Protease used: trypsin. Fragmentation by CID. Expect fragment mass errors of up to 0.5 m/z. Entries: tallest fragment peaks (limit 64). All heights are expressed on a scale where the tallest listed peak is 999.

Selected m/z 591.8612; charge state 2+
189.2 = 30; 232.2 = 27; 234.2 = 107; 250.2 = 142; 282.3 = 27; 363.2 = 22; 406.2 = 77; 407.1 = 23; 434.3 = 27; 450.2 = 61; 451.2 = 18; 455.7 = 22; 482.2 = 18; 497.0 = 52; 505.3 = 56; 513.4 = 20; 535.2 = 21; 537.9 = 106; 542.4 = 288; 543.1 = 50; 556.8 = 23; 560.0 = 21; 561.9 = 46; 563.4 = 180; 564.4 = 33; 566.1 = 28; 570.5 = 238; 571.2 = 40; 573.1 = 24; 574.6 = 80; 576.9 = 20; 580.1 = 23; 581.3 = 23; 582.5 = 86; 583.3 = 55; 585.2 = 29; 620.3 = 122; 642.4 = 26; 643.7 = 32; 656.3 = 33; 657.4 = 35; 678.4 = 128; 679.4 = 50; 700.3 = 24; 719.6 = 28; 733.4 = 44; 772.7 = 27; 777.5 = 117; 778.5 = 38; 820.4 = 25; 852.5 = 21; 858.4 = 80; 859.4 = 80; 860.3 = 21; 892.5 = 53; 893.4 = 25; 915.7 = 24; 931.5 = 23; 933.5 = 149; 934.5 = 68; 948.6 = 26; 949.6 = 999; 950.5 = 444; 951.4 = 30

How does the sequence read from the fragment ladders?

The precursor sits at m/z 591.8612 with charge 2+, so the neutral mass is 1181.708 Da.

Reading from the C-terminal end, the y series starts at water plus a proton (19.018):
y2 250.2: +231.2 = possibly A + C(+57.02)
y3 363.2: +113.0 = L/I
y5 563.4: +200.2 = possibly A + E, or L/I + S, or T + V
y6 678.4: +115.0 = D
y7 777.5: +99.1 = V
y8 892.5: +115.0 = D
y9 949.6: +57.1 = G
MH+ exceeds the last y ion by 233.1, corresponding to a gap, not read here

b ladder (N-terminus first), start = proton (1.007):
b? 234.2: +233.2 = a gap, not read here
b? 406.2: +172.0 = possibly A + T, or D + G
b? 505.3: +99.1 = V
b? 620.3: +115.0 = D
b? 733.4: +113.1 = L/I
b? 820.4: +87.0 = S
b? 933.5: +113.1 = L/I
Delta (MH+ - H2O - last b): 231.2 = possibly A + C(+57.02)

Together the steps give <233.2>GDVDLSL<231.2>, with each open stretch written as its mass. Read L as L or I.

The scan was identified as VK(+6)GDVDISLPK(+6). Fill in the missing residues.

VK(+6) weighs 233.184, for the gap of 233.2.
PK(+6) weighs 231.168, for the gap of 231.2.
Total: 1181.706 Da calculated, 1181.708 Da from the precursor.

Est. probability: 99%
Annotation: y9 (949.6), y9 isotope (950.5), y10^2 (542.4), y5 (563.4), b9 (933.5), y2 (250.2), y6 (678.4), b6 (620.3), y7 (777.5), b2 (234.2), b4 (406.2), b9 isotope (934.5), b5 (505.3), y8 (892.5), y6 isotope (679.4), b7 (733.4), y7 isotope (778.5), y5 isotope (564.4), y2-18 (232.2), b8 (820.4), y8 isotope (893.4), b4 isotope (407.1), y9-18 (931.5), y3 (363.2)